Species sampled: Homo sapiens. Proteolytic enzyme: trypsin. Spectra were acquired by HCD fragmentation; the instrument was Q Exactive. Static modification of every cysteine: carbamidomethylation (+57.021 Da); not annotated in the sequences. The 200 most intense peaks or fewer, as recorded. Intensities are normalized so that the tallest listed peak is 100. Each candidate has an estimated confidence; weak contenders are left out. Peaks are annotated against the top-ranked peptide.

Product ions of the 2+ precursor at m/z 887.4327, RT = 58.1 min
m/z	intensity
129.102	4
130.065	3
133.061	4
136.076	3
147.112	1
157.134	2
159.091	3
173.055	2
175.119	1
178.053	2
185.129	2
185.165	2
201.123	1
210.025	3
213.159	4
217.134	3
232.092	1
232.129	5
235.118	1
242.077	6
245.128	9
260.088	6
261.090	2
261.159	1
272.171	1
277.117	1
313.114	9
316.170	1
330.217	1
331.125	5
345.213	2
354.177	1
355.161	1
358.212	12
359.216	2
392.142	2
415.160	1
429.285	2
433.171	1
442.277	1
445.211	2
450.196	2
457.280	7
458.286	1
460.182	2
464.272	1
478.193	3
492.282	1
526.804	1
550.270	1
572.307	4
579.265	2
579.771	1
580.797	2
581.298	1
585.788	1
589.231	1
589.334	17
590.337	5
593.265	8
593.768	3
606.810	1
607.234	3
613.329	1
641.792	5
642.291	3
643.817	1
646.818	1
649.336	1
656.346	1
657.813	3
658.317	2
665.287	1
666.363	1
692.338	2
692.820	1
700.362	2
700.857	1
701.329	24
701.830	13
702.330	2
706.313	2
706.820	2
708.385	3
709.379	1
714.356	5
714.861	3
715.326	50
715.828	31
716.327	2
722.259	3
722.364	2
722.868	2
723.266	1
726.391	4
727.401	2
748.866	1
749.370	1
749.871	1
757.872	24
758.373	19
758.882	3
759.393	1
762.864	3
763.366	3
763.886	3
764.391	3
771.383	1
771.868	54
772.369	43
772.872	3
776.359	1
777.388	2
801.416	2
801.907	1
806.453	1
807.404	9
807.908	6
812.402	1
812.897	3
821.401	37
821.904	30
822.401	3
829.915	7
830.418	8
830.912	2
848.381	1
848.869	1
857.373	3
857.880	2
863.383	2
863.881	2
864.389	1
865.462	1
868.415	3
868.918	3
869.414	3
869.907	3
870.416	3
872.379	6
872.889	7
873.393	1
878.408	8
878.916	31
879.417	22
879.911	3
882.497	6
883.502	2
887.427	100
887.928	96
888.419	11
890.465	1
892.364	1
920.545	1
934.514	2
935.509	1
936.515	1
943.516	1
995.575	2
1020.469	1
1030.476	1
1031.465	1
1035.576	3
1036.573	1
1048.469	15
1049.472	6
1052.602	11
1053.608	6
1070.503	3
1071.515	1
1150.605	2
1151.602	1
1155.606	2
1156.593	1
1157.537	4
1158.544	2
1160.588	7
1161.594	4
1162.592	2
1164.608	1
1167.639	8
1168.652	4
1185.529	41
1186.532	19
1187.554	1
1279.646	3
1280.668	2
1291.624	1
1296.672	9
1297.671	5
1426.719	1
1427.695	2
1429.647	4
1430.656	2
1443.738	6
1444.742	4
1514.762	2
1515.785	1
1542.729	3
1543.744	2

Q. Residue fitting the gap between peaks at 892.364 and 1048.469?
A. With a residue mass of 156.101, arginine (R) matches the gap of 156.105.

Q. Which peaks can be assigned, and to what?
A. 133.061 = y1 +N, 232.129 = y2 +V, 345.213 = y3 +I, 492.282 = y4 +F, 589.334 = y5 +P, 726.391 = y6 +H, 882.497 = y7 +R, 995.575 = y8 +L, 1052.602 = y9 +G, 526.804 = y9(2+), 1296.672 = y11 +ED, 1443.738 = y12 +F, 722.364 = y12(2+), 1514.762 = y13 +A, 829.915 = y15(2+) +GS, 173.055 = b2 +DG, 260.088 = b3 +S, 331.125 = b4 +A, 478.193 = b5 +F, 607.234 = b6 +E, 722.259 = b7 +D, 892.364 = b9 +GL, 1048.469 = b10 +R, 1185.529 = b11 +H, 593.265 = b11(2+), 641.792 = b12(2+) +P, 1429.647 = b13 +F, 715.326 = b13(2+), 1542.729 = b14 +I, 771.868 = b14(2+), 821.401 = b15(2+) +V, 572.307 = y5-NH3, 865.462 = y7-NH3, 1035.576 = y9-NH3, 1150.605 = y10-NH3, 1279.646 = y11-NH3, 1426.719 = y12-NH3, 749.370 = y13-NH3(2+), 242.077 = b3-H2O, 313.114 = b4-H2O, 460.182 = b5-H2O, 762.864 = b14-H2O(2+), 812.402 = b15-H2O(2+), 812.897 = b15-NH3(2+), 232.092 = a3, 450.196 = a5, 1020.469 = a10, 1157.537 = a11, 878.916 = prec-NH3(2+), 887.427 = prec(2+), 185.165 = int. IV-CO, 213.159 = int. IV, 217.134 = int. PF-CO, 235.118 = int. HP, 245.128 = int. PF, 261.159 = int. FI, 277.117 = int. FE, 358.212 = int. PFI, 392.142 = int. FED, 457.280 = int. PFIV, 464.272 = int. GLRH, 261.090 = b3 M+1, 359.216 = int. PFI M+1, 458.286 = int. PFIV M+1, 590.337 = y5 M+1, 593.768 = b11(2+) M+1, 642.291 = b12(2+) M+1, 715.828 = b13(2+) M+1, 716.327 = b13(2+) M+2, 722.868 = y12(2+) M+1, 723.266 = b7 M+1, 727.401 = y6 M+1, 749.871 = y13-NH3(2+) M+1, 763.366 = b14-H2O(2+) M+1, 772.369 = b14(2+) M+1, 772.872 = b14(2+) M+2, 821.904 = b15(2+) M+1, 822.401 = b15(2+) M+2, 830.418 = y15(2+) M+1, 879.417 = prec-NH3(2+) M+1, 879.911 = prec-NH3(2+) M+2, 883.502 = y7 M+1, 887.928 = prec(2+) M+1, 1036.573 = y9-NH3 M+1, 1049.472 = b10 M+1, 1053.608 = y9 M+1, 1151.602 = y10-NH3 M+1, 1158.544 = a11 M+1, 1186.532 = b11 M+1, 1297.671 = y11 M+1, 1430.656 = b13 M+1, 1444.742 = y12 M+1, 1543.744 = b14 M+1

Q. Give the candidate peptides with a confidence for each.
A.
#1 DGSAFEDGLRHPFIVN, very strong, 99%

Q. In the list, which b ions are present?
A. b2, b3, b4, b5, b6, b7, b9, b10, b11, b12, b13, b14 and b15.

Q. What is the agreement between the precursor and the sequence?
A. Compared with the calculated m/z (887.4314), the error amounts to +1.5 ppm.